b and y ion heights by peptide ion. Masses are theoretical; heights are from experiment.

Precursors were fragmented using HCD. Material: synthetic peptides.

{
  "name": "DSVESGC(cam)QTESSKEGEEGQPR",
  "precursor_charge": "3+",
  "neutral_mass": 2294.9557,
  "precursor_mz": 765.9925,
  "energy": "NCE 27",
  "mz_values": [203.066, 272.172, 302.135, 431.177, 457.252, 515.252, 518.209, 558.768, 586.294, 602.284, 666.805, 715.337, 717.329, 772.358, 781.358, 861.373, 889.884, 901.401, 933.400, 997.921, 1029.496, 1047.456, 1116.528, 1203.560, 1332.603, 1433.650],
  "intensity_values": [14, 7, 9, 6, 8, 2, 3, 2, 5, 6, 5, 2, 9, 13, 10, 12, 51, 8, 100, 88, 3, 14, 4, 6, 2, 1],
  "assignment": ["b2", "y2", "b3", "b4", "y4", "y9 2+", "b5", "y10 2+", "y5", "y11 2+", "y12 2+", "y6", "y13 2+", "y7", "y14 2+", "y15 2+", "y16 2+", "y8", "y17 2+", "y18 2+", "y9", "y19 2+", "y10", "y11", "y12", "y13"]
}

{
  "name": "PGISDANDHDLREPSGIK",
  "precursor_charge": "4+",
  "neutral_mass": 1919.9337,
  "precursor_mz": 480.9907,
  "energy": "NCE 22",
  "mz_values": [147.113, 155.081, 251.155, 260.197, 268.166, 355.198, 384.544, 393.727, 422.886, 431.206, 450.269, 454.199, 460.900, 470.225, 474.220, 484.579, 501.303, 507.783, 511.712, 522.922, 541.262, 551.932, 554.589, 576.312, 589.627, 592.283, 608.634, 633.826, 655.305, 690.847, 726.365, 770.332, 783.879, 827.395, 831.379],
  "intensity_values": [9, 14, 1, 1, 5, 1, 12, 1, 5, 2, 100, 2, 4, 14, 4, 31, 2, 5, 62, 2, 2, 17, 6, 5, 10, 8, 25, 4, 1, 3, 1, 2, 2, 9, 6],
  "assignment": ["y1", "b2", "y5 2+", "y2", "b3", "b4", "y10 3+", "y7 2+", "y11 3+", "b12 3+", "y8 2+", "b9 2+", "y12 3+", "b5", "b13 3+", "y13 3+", "y5", "y9 2+", "b10 2+", "y14 3+", "b6", "y15 3+", "b16 3+", "y10 2+", "y16 3+", "b17 3+", "y17 3+", "y11 2+", "b7", "y12 2+", "y13 2+", "b8", "y14 2+", "y15 2+", "b16 2+"]
}

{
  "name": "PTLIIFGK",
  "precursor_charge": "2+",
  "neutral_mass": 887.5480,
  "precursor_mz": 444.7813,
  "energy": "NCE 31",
  "mz_values": [147.113, 199.108, 204.134, 312.192, 351.203, 425.276, 464.287, 538.360, 577.371, 690.455, 791.503],
  "intensity_values": [17, 50, 43, 27, 90, 26, 58, 10, 50, 92, 100],
  "assignment": ["y1", "b2", "y2", "b3", "y3", "b4", "y4", "b5", "y5", "y6", "y7"]
}

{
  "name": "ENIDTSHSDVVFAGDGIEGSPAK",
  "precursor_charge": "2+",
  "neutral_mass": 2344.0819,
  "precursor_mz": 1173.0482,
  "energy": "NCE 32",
  "mz_values": [147.113, 218.150, 244.093, 315.203, 357.177, 402.235, 459.256, 472.204, 573.251, 588.299, 599.273, 660.284, 701.383, 708.326, 758.404, 797.342, 822.860, 843.410, 873.431, 884.374, 886.926, 930.453, 937.450, 994.963, 999.401, 1001.490, 1051.505, 1098.470, 1108.527, 1148.558, 1197.538, 1247.627, 1344.607, 1346.695, 1415.644, 1461.722, 1472.665, 1548.754, 1587.692, 1644.714, 1685.813, 1757.798, 1772.845, 1873.893, 1886.840, 1988.920],
  "intensity_values": [17, 11, 21, 100, 3, 21, 42, 4, 3, 32, 1, 4, 5, 2, 52, 14, 3, 17, 9, 12, 6, 42, 8, 9, 30, 36, 4, 36, 3, 51, 36, 33, 16, 14, 13, 14, 2, 28, 10, 4, 10, 4, 6, 2, 3, 3],
  "assignment": ["y1", "y2", "b2", "y3", "b3", "y4", "y5", "b4", "b5", "y6", "b11 2+", "b6", "y7", "b13 2+", "y8", "b7", "b16 2+", "y17 2+", "y9", "b8", "y18 2+", "y10", "y19 2+", "y20 2+", "b9", "y11", "y21 2+", "b10", "y22 2+", "y12", "b11", "y13", "b12", "y14", "b13", "y15", "b14", "y16", "b15", "b16", "y17", "b17", "y18", "y19", "b18", "y20"]
}

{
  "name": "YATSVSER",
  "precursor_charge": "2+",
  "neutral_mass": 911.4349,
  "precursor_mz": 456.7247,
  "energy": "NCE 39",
  "mz_values": [175.119, 235.108, 304.162, 336.155, 391.194, 490.262, 577.294, 678.342, 749.379],
  "intensity_values": [60, 37, 6, 3, 47, 39, 60, 100, 46],
  "assignment": ["y1", "b2", "y2", "b3", "y3", "y4", "y5", "y6", "y7"]
}

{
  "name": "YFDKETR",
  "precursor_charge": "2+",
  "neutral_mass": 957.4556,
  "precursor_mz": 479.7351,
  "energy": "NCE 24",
  "mz_values": [175.119, 267.156, 276.167, 311.139, 324.669, 398.203, 405.209, 426.166, 533.304, 554.261, 648.331, 683.304, 784.351, 795.400],
  "intensity_values": [6, 3, 12, 20, 17, 52, 14, 11, 28, 2, 100, 5, 2, 20],
  "assignment": ["y1", "y4 2+", "y2", "b2", "y5 2+", "y6 2+", "y3", "b3", "y4", "b4", "y5", "b5", "b6", "y6"]
}

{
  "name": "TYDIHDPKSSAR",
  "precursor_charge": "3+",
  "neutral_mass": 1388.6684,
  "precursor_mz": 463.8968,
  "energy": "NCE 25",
  "mz_values": [175.119, 246.156, 265.118, 274.661, 323.188, 333.188, 373.161, 380.145, 380.701, 420.220, 449.230, 485.735, 493.229, 505.773, 548.315, 563.286, 630.288, 644.818, 745.315, 760.395, 897.454],
  "intensity_values": [1, 1, 5, 1, 100, 1, 1, 4, 1, 15, 9, 1, 1, 7, 4, 53, 2, 10, 36, 2, 1],
  "assignment": ["y1", "y2", "b2", "y5 2+", "y6 2+", "y3", "b6 2+", "b3", "y7 2+", "y4", "y8 2+", "b8 2+", "b4", "y9 2+", "y5", "y10 2+", "b5", "y11 2+", "b6", "y7", "y8"]
}

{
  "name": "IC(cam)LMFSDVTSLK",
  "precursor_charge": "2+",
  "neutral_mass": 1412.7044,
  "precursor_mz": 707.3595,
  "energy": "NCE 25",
  "mz_values": [147.113, 260.197, 274.122, 347.229, 387.206, 448.277, 518.247, 547.345, 570.802, 650.817, 662.372, 665.315, 749.404, 752.347, 867.374, 896.472, 966.442, 1027.513, 1067.490, 1140.597, 1300.628],
  "intensity_values": [3, 2, 91, 5, 49, 5, 13, 3, 1, 32, 6, 5, 30, 1, 1, 64, 2, 70, 1, 100, 7],
  "assignment": ["y1", "y2", "b2", "y3", "b3", "y4", "b4", "y5", "y10 2+", "y11 2+", "y6", "b5", "y7", "b6", "b7", "y8", "b8", "y9", "b9", "y10", "y11"]
}

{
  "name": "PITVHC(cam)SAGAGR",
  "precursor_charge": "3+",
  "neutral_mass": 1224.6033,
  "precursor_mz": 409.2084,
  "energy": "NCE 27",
  "mz_values": [175.119, 211.144, 274.663, 354.679, 360.199, 408.182, 431.236, 508.241, 518.268, 564.783, 678.299, 815.358],
  "intensity_values": [40, 26, 21, 19, 25, 100, 41, 83, 51, 69, 49, 24],
  "assignment": ["y1", "b2", "b5 2+", "b6 2+", "y4", "y8 2+", "y5", "y10 2+", "y6", "y11 2+", "y7", "y8"]
}

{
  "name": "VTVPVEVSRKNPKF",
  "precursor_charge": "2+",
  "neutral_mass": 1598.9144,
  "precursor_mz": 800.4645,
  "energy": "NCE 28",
  "mz_values": [201.123, 294.181, 391.234, 505.277, 650.872, 700.406, 717.925, 750.930, 876.505, 975.573, 1095.652, 1209.695, 1300.737],
  "intensity_values": [5, 3, 14, 3, 100, 17, 30, 3, 4, 4, 4, 10, 26],
  "assignment": ["b2", "y2", "y3", "y4", "y11 2+", "y12 2+", "b13 2+", "y13 2+", "y7", "y8", "b10", "b11", "y11"]
}

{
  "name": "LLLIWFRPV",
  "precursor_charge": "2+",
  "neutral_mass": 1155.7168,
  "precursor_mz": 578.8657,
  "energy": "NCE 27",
  "mz_values": [227.175, 340.259, 518.309, 704.388, 817.472, 930.556],
  "intensity_values": [84, 37, 26, 100, 46, 60],
  "assignment": ["b2", "b3", "y4", "y5", "y6", "y7"]
}

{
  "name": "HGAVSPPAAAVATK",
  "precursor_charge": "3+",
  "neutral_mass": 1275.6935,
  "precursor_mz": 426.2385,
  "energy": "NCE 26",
  "mz_values": [147.113, 195.088, 248.160, 275.143, 319.198, 323.669, 359.188, 364.719, 365.193, 394.706, 413.245, 418.266, 452.225, 560.340, 631.377, 717.368, 728.430],
  "intensity_values": [38, 6, 5, 13, 14, 5, 5, 21, 13, 6, 45, 4, 100, 40, 39, 5, 82],
  "assignment": ["y1", "b2", "y2", "b6 2+", "y3", "b7 2+", "b8 2+", "y8 2+", "b4", "b9 2+", "y9 2+", "y4", "b5", "y6", "y7", "b8", "y8"]
}

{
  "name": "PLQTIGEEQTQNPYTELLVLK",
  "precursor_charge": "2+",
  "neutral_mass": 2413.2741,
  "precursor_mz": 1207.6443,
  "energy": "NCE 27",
  "mz_values": [147.113, 211.144, 260.197, 339.203, 359.265, 440.250, 472.349, 553.334, 585.433, 610.356, 714.476, 739.398, 815.524, 868.441, 931.481, 988.023, 996.500, 1038.547, 1075.640, 1097.547, 1102.576, 1189.683, 1225.606, 1317.741, 1339.649, 1418.789, 1546.848, 1599.765, 1675.890, 1804.933, 1861.954, 1975.038],
  "intensity_values": [9, 15, 41, 100, 40, 67, 28, 47, 16, 10, 11, 26, 13, 28, 3, 3, 22, 3, 70, 14, 6, 44, 16, 20, 32, 33, 17, 4, 19, 9, 45, 6],
  "assignment": ["y1", "b2", "y2", "b3", "y3", "b4", "y4", "b5", "y5", "b6", "y6", "b7", "y7", "b8", "y16 2+", "y17 2+", "b9", "y18 2+", "y9", "b10", "y19 2+", "y10", "b11", "y11", "b12", "y12", "y13", "b14", "y14", "y15", "y16", "y17"]
}